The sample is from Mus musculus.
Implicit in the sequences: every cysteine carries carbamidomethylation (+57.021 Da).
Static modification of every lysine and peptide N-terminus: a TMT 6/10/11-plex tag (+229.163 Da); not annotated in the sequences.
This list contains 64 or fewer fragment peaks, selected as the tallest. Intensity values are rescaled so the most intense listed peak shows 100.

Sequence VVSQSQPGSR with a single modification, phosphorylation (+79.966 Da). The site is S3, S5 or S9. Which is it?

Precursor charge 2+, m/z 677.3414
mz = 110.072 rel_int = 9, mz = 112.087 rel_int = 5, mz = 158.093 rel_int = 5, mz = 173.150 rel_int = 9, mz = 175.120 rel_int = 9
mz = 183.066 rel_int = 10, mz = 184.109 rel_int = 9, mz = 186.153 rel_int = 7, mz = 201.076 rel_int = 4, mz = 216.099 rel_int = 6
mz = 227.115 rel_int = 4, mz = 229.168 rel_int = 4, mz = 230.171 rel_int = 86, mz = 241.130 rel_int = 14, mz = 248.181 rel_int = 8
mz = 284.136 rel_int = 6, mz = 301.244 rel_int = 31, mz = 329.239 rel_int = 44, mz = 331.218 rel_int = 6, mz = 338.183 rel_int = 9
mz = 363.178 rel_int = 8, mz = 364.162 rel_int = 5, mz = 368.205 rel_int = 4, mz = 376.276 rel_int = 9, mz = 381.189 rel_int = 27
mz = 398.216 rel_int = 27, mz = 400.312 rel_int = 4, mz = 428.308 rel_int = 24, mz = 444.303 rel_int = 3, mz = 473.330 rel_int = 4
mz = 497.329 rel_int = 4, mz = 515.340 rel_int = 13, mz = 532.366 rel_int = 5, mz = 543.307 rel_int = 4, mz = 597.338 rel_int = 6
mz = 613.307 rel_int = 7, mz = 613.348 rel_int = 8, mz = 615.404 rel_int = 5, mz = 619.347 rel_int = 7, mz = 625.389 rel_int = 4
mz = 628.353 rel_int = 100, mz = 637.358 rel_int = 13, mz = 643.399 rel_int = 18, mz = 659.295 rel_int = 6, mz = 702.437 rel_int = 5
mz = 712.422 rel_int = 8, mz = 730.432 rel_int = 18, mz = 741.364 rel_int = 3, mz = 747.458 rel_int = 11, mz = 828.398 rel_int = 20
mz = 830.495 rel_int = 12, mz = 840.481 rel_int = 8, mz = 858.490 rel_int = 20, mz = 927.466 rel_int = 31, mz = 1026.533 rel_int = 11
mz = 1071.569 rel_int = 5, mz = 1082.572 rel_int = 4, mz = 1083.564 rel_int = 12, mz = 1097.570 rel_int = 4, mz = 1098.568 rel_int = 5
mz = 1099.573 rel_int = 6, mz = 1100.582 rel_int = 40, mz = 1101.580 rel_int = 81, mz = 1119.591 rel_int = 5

S9 bears the modification, and the peptide is VVSQSQPGS(ph)R. Compatible with b5 at 730.432 and b6 at 858.490: S9. Not compatible: S5. For b4 at 643.399, b5 at 730.432 and b6 at 858.490, S9 gives a match and placement on S3 gives none.

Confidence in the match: 0.99
Fragment ions:
- 112.087: R-17 immonium
- 158.093: y1-17
- 175.120: y1
- 216.099: int SQ
- 230.171: cleaved tag
- 301.244: a1
- 329.239: b1
- 398.216: y4-98
- 400.312: a2
- 428.308: b2
- 497.329: b3-18
- 515.340: b3
- 613.307: y6-98
- 615.404: a4
- 625.389: b4-18
- 628.353: prec-98^2+
- 643.399: b4
- 702.437: a5
- 712.422: b5-18
- 730.432: b5
- 741.364: y7-98
- 828.398: y8-98
- 830.495: a6
- 840.481: b6-18
- 858.490: b6
- 927.466: y9-98